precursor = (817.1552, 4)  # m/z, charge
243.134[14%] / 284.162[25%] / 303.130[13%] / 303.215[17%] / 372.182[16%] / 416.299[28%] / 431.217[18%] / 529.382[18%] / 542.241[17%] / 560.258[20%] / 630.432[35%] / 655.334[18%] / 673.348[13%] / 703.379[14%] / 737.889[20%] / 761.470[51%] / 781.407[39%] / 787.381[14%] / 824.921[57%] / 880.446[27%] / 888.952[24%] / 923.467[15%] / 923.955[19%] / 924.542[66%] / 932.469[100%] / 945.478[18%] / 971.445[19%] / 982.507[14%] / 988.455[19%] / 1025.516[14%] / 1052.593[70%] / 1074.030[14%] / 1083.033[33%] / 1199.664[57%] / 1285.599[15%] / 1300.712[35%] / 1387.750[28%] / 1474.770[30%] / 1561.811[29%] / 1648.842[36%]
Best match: TSIEELNSNIDSVSQSSSSTFQYMTLLKR [very high, 99%]
PTMs: none
Calculated monoisotopic mass: 3264.5820 Da
Share of listed intensity explained: 94%
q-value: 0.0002
Precursor neutral mass: 3264.592 Da
Residues the ladder does not order: T1-E4, S8-N9, S12-V13, K28-R29
Annotated peaks:
- 932.469: y16++
- 1052.593: y8
- 924.542: y7
- 824.921: y14++
- 1199.664: y9
- 761.470: y6
- 781.407: y13++
- 1648.842: y14
- 1300.712: y10
- 630.432: y5
- 1083.033: y19++
- 1474.770: y12
- 1561.811: y13
- 1387.750: y11
- 416.299: y3
- 880.446: y15-NH3++
- 284.162: b3-H2O
- 888.952: y15++
- 737.889: y12++
- 560.258: b5
- 971.445: b9-NH3
- 923.955: y16-NH3++
- 988.455: b9
- 431.217: b4
- 529.382: y4
- 655.334: b6-H2O
- 542.241: b5-H2O
- 303.215: y2
- 1285.599: b12-H2O
- 923.467: y16-H2O++
- 1074.030: y19-H2O++
- 787.381: b7
- 1025.516: y18++
- 243.134: int(IE)
- 673.348: b6
- 303.130: int(SQS)

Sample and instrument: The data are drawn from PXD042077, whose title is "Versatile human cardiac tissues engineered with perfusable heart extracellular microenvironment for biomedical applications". This one is from Sus scrofa domesticus. Sample details: material: decellularized heart extracellular matrix hydrogel. Cleaved with trypsin. Spectra were acquired by HCD fragmentation; the instrument was Q Exactive HF.